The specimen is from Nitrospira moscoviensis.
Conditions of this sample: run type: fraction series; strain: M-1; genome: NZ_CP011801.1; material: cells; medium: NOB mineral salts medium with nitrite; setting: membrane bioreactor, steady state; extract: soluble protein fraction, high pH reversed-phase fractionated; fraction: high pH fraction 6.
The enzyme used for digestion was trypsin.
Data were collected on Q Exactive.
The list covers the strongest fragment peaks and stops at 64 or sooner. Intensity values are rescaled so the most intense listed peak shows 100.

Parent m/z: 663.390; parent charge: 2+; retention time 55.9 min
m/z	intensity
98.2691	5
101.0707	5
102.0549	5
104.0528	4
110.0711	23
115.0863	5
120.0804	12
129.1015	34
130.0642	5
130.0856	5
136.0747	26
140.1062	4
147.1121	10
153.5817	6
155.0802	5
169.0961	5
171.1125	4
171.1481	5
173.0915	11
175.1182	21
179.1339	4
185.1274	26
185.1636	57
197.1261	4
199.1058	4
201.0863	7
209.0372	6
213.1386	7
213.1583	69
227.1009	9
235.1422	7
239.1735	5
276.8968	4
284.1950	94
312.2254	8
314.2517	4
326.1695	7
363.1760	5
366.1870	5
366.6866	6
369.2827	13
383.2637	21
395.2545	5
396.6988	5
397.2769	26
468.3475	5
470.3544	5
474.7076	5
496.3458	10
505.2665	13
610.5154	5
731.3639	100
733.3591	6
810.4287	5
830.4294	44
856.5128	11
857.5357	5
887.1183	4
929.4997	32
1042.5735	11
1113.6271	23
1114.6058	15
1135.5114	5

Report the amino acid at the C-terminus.
Arginine, written R.

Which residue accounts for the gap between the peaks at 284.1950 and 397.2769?
The gap is 113.0819, which matches leucine or isoleucine (L/I), residue mass 113.0841.

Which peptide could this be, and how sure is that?
LVALVVPEASATR
Chance of being right: 99%
Competing matches: none

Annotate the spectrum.
731.3639 = y7; 284.1950 = b3; 213.1583 = b2; 185.1636 = a2; 830.4294 = y8; 929.4997 = y9; 185.1274 = AL internal; 397.2769 = b4; 1113.6271 = y11; 383.2637 = VALV internal; 175.1182 = y1; 505.2665 = y5; 369.2827 = a4; 173.0915 = AT internal; 1042.5735 = y10; 496.3458 = b5; 227.1009 = PE internal; 312.2254 = LVV internal; 201.0863 = EA internal; 326.1695 = VPE internal; 366.1870 = y7²⁺; 155.0802 = AT-H2O internal; 102.0549 = Imm-E; 197.1261 = VP internal; 171.1125 = VA internal; 199.1058 = PE-CO internal

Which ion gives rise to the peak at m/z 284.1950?
At m/z 284.1950 the ion is b3, which denotes the first 3 residues (LVA), charge 1+.